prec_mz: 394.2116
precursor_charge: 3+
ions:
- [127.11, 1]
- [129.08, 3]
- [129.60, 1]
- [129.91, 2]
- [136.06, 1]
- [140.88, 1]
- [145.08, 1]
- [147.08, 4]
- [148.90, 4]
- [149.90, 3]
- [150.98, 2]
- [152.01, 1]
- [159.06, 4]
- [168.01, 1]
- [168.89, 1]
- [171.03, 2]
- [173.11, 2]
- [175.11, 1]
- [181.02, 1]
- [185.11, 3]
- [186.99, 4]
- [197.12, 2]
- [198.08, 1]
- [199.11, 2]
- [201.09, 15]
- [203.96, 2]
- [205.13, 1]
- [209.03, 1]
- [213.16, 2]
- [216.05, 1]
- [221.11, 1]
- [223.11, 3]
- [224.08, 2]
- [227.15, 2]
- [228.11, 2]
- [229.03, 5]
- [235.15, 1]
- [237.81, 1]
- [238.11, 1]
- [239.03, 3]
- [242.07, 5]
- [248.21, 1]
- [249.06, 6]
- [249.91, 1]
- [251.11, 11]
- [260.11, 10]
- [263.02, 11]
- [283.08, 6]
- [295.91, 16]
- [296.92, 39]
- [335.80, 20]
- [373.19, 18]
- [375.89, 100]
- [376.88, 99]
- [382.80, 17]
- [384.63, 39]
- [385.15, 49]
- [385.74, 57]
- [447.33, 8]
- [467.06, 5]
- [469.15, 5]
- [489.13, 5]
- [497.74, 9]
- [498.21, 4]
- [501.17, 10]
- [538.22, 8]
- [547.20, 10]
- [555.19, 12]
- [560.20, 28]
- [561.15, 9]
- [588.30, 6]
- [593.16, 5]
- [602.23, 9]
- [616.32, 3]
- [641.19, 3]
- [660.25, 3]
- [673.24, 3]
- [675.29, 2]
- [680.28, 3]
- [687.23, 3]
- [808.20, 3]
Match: ADKDYSQILK (near certain)
PTMs: none
Chemical formula: C52H85N13O18
Precursor error: -0.5 ppm
Intensity explained: 32%
Bonds covered: 8 of 9
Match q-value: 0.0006
Order taken from the database: K3-D4
Peak identities: y_1-H2O = 129.08 | y_1 = 147.08 | a_2 = 159.06 | b_2 = 186.99 | y_4^2 = 251.11 | y_2 = 260.11 | b_5^2 = 296.92 | y_3 = 373.19 | y_6^2 = 375.89 | y_8^2 = 497.74 | y_4 = 501.17 | y_9^2 = 555.19 | y_5 = 588.30 | b_5 = 593.16 | b_6 = 680.28 | b_7 = 808.20

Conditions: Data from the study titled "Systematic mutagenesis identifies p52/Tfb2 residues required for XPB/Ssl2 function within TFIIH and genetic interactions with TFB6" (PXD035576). Sampled organism(s): Saccharomyces cerevisiae. The sample: material: Rad3-protein A immunoprecipitate (TFIIH) from whole-cell extract; medium: CSM minus leucine; extract: IgG pull-down, TEV elution, trypsin digest. Proteins were digested with trypsin. Measurements were performed with Orbitrap Eclipse as the instrument. Low-resolution MS/MS; allow 0.5 m/z on fragment masses.